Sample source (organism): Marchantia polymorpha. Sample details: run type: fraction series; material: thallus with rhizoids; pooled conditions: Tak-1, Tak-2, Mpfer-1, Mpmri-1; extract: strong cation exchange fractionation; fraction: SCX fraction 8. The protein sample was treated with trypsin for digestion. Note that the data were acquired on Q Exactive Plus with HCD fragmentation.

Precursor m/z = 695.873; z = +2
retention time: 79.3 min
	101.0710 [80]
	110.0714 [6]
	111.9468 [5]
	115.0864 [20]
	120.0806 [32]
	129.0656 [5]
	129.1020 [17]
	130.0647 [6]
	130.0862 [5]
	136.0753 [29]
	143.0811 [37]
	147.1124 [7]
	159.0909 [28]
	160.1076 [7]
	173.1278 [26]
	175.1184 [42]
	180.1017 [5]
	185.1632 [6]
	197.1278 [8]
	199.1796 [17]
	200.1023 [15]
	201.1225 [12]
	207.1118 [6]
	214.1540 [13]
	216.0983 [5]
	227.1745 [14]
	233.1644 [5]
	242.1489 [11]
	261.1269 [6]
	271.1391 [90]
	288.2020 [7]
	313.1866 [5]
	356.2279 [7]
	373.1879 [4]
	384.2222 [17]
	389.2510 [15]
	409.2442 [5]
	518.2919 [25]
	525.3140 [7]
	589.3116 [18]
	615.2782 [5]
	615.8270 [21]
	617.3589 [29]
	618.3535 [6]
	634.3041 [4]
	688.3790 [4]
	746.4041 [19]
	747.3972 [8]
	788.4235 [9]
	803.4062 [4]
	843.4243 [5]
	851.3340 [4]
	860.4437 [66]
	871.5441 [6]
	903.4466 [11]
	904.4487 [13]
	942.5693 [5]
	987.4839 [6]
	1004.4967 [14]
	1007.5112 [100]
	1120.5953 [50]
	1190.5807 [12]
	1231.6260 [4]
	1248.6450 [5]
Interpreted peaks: 175.1184 -> y1; 288.2020 -> y2; 389.2510 -> y3; 518.2919 -> y4; 617.3589 -> y5; 746.4041 -> y6; 860.4437 -> y7; 1007.5112 -> y8; 1120.5953 -> y9; 1248.6450 -> y10; 143.0811 -> b2; 271.1391 -> b3; 384.2222 -> b4; 843.4243 -> y7-NH3; 1231.6260 -> y10-NH3; 615.8270 -> y10-H2O²⁺; 115.0864 -> a2; 356.2279 -> a4; 200.1023 -> int(AQ); 214.1540 -> int(QL-CO); 242.1489 -> int(QL); 313.1866 -> int(AQL); 101.0710 -> Imm-Q; 120.0806 -> Imm-F
Shortlist: {"AAQLFNEVETLR": 0.99}
Modifications: none | Monoisotopic mass: 1389.7252 Da | Bond coverage: 10 of 11 | From protein: Conserved oligomeric Golgi complex subunit 5 (AXG93_2145s1930, A0A176VZR9) | Residues: 216-227 | Stretches of unproven order: none